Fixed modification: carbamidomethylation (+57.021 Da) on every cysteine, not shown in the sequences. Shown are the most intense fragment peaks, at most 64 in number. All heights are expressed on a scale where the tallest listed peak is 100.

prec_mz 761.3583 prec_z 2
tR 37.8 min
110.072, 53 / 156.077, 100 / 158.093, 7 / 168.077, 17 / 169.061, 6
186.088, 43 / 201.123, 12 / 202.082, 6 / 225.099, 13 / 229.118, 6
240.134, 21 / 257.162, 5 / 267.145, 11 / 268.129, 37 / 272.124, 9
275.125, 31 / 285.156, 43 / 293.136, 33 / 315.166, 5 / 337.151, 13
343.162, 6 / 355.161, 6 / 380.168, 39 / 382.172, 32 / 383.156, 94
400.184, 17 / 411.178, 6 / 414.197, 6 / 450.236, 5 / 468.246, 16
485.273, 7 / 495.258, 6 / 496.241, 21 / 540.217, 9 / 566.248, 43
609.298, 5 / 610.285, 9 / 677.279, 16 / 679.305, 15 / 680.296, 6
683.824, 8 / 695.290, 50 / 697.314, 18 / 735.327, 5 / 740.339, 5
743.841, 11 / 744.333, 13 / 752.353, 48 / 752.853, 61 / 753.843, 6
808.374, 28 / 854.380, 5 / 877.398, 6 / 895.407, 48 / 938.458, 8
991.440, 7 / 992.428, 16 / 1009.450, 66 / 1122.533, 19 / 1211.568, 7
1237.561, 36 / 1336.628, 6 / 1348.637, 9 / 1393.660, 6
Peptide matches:
- QGVDLNSIEWSHH (prob. 99%)
Modifications: none
Theoretical neutral mass: 1520.7008 Da
Error: +0.8 ppm
Bonds covered: 12 of 12
Protein match: Cysteine desulfurase IscS (iscS, Q7N224)
Observed mass: 1520.702 Da
Order not shown by the fragments: none
Labelled peaks: y(1) = 156.08, b(4)-NH3 = 383.16, y(8) = 1009.45, parent-NH3++ = 752.85, imm. H = 110.07, y(5) = 695.29, parent-H2O++ = 752.35, y(7) = 895.41, b(3) = 285.16, y(4) = 566.25, b(2) = 186.09, y(3) = 380.17, b(3)-NH3 = 268.13, y(10) = 1237.56, y(2) = 293.14, b(4)-H2O = 382.17, y(2)-H2O = 275.13, y(6) = 808.37, b(5)-NH3 = 496.24, y(9) = 1122.53, b(4) = 400.18, b(2)-H2O = 168.08, y(8)-NH3 = 992.43, y(5)-H2O = 677.28, internal SH = 225.10, internal SI = 201.12, b(3)-H2O = 267.15, b(6)-NH3 = 610.29, internal EWSH = 540.22, internal GVD = 272.12, b(12)-H2O = 1348.64, b(9)-H2O = 938.46, b(12)++ = 683.82, b(11)-H2O = 1211.57, y(8)-H2O = 991.44, a(2) = 158.09, b(5)-H2O = 495.26, y(7)-H2O = 877.40, internal NS = 202.08, internal WSH = 411.18, b(2)-NH3 = 169.06, y(11) = 1336.63, y(12) = 1393.66, internal DL = 229.12, internal DLN = 343.16, b(6)-H2O = 609.30, internal LNS = 315.17, a(3) = 257.16

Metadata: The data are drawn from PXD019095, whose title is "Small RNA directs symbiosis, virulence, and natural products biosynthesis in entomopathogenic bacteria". Material from Photorhabdus laumondii was analysed. Proteolysis: trypsin. The spectra were recorded on Q Exactive.